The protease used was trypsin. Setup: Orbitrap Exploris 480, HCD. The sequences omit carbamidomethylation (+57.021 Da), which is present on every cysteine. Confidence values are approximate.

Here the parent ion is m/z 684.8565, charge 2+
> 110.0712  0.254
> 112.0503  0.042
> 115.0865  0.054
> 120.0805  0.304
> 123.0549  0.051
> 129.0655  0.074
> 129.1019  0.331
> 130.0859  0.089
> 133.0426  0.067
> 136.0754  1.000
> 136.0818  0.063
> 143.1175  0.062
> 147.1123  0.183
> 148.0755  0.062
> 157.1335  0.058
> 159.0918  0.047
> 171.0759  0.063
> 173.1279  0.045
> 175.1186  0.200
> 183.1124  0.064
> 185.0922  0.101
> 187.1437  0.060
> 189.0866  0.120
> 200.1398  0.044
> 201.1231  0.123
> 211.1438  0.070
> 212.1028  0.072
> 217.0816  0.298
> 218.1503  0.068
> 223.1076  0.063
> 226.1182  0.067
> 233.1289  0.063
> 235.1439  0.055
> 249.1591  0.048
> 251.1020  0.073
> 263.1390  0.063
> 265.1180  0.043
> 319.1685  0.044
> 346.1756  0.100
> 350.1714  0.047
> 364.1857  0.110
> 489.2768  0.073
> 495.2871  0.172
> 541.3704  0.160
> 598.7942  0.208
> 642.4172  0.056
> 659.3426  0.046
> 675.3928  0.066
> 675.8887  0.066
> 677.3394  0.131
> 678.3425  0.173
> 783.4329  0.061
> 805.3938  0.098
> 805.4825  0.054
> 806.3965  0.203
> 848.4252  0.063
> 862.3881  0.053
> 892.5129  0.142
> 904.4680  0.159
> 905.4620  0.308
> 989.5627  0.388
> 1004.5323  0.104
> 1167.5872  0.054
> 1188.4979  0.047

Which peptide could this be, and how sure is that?
SEYPSYTPLLAK - secure, 99%

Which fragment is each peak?
147.1123,y1
218.1503,y2
541.3704,y5
642.4172,y6
805.4825,y7
892.5129,y8
989.5627,y9
495.2871,y9++
217.0816,b2
129.1019,y1-H2O
130.0859,y1-NH3
200.1398,y2-H2O
201.1231,y2-NH3
189.0866,a2
659.3426,PSYTPL internal
136.0754,imm(Y)

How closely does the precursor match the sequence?
The error is +0.9 ppm relative to the theoretical m/z of 684.8559.

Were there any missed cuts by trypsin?
None.

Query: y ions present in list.
y1, y2, y5, y6, y7, y8 and y9.